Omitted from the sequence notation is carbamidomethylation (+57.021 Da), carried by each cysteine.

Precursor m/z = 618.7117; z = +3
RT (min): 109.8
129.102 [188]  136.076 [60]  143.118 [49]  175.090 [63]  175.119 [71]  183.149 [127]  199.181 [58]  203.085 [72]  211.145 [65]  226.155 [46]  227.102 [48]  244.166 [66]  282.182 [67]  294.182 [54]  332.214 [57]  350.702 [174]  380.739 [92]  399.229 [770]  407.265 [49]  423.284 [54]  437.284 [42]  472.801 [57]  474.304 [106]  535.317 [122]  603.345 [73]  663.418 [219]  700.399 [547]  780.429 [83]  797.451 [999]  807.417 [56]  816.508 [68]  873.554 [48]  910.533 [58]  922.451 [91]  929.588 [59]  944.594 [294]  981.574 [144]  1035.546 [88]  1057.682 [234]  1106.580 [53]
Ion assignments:
y1 175.119
y4 474.304
y5 603.345
y6 700.399
y6++ 350.702
y7 797.451
y7++ 399.229
y8 910.533
y9 981.574
b2 226.155
b6 663.418
b6++ 332.214
b7++ 380.739
b8 873.554
b8++ 437.284
b9 944.594
b9++ 472.801
b10 1057.682
y7-NH3 780.429
int PL-CO 183.149
int PL 211.145
int PE 227.102
int PLA 282.182
int PPV 294.182
int PPVL 407.265
Sequence: KPPVLQPLALPPELSVR (confidence 99%)
Monoisotopic mass: 1853.1139 Da; Error: -0.3 ppm; Matched intensity: 80%; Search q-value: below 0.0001; Protein: Phosphoribosylformylglycinamidine synthase (Pfas, Q5SUR0); Position in protein: 645-661; Measured neutral mass: 1853.113 Da; Residues whose order the peaks leave open: K1-P2, P3-Q6, L14-V16

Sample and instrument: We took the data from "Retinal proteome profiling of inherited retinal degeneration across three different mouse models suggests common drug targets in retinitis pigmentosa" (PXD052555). Species: Mus musculus. The sample: material: retina; genotype: Pde6b rd10 homozygous; health: retinitis pigmentosa model; time: postnatal day 38; setting: dark rearing to postnatal day 28, then cyclic light rearing for 9 days; sex: female. Proteolytic enzyme: trypsin. Recorded with HCD fragmentation (instrument: Q Exactive).